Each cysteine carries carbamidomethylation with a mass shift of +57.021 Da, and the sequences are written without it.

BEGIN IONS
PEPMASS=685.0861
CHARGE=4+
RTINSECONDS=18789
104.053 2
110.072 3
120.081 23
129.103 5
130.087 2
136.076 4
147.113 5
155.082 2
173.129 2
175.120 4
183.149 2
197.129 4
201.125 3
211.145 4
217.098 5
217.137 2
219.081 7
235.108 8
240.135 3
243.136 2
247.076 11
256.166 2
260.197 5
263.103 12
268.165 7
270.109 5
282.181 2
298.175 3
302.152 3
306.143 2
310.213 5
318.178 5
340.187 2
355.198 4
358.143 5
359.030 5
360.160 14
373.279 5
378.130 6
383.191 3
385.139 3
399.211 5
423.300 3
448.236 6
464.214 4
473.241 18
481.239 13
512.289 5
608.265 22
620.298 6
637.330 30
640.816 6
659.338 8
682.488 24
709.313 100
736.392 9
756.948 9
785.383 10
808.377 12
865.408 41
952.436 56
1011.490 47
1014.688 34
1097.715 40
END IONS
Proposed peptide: LTTPTYGDLNHLVSAAMSGVTCCLR (prob. 0.90)
Mods: only the fixed ones | Theoretical neutral mass: 2736.3033 Da | Precursor error: +4.4 ppm | Cleavages seen: 7 of 24 | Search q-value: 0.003 | From protein: Tubulin beta chain (P10878) | Protein positions: 217-241 | Protein's organism: Toxoplasma gondii | Observed mass: 2736.315 Da | Order not fixed by the main ion series: L1-M17, C23-L24
Peak identities:
- 175.120: y1+
- 448.236: y3+
- 608.265: y4+
- 709.313: y5+
- 808.377: y6+
- 865.408: y7+
- 952.436: y8+
- 197.129: b2-H2O+
- 298.175: b3-H2O+
- 659.338: b6-H2O+
- 104.053: imm M
- 110.072: imm H
- 136.076: imm Y

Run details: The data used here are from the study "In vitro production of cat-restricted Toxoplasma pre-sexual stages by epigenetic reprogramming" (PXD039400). The study covers Homo sapiens and Toxoplasma gondii RH. Sample details: strain: RH AP2XII-1 mAID / AP2XI-2 mAID; material: infected human foreskin fibroblast cells; genotype: AP2XII-1 and AP2XI-2 conditional double knockdown (auxin-inducible degron); treatment: indole-3-acetic acid (AP2 depletion); time: 48 h; medium: DMEM with 10% fetal bovine serum. Proteolytic enzyme: trypsin. Source instrument: Q Exactive HF.